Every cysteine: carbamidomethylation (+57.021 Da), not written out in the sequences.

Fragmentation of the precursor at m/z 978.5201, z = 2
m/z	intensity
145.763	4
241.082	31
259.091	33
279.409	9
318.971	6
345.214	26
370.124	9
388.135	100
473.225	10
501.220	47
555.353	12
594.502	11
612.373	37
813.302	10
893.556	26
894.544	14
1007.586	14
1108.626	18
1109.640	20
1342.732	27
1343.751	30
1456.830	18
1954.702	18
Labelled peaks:
mz,ion
241.082,b2-H2O
259.091,b2
345.214,y3
370.124,b3-H2O
388.135,b3
473.225,a4
501.220,b4
555.353,y5
612.373,y6
893.556,y9
1007.586,y10
1108.626,y11
1342.732,y13
Best candidate: [Acetyl]-SEEIISFTNPALGPLPTK (0.99)
Modified residues: acetylation on the N-terminus
Calculated mass: 1955.0252 Da
Error: +0.2 ppm
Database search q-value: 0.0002
Protein match: Sorbose reductase SOU1 (SOU1, P87219)
Stretches of unproven order: S1-E2, S6-F7, P10-L12, P14-L15, P16-K18

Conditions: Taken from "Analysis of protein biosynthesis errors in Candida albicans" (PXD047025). Material from Candida albicans was analysed. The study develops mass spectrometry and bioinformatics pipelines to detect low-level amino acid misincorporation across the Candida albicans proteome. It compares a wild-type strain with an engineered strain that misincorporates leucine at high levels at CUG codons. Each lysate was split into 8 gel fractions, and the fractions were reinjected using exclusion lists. Experimental condition: strain: T0; genotype: wild type; material: cells; medium: YPD; time: exponential phase (OD 1.0-1.5). The protease used was trypsin. Acquisition was done on Q Exactive.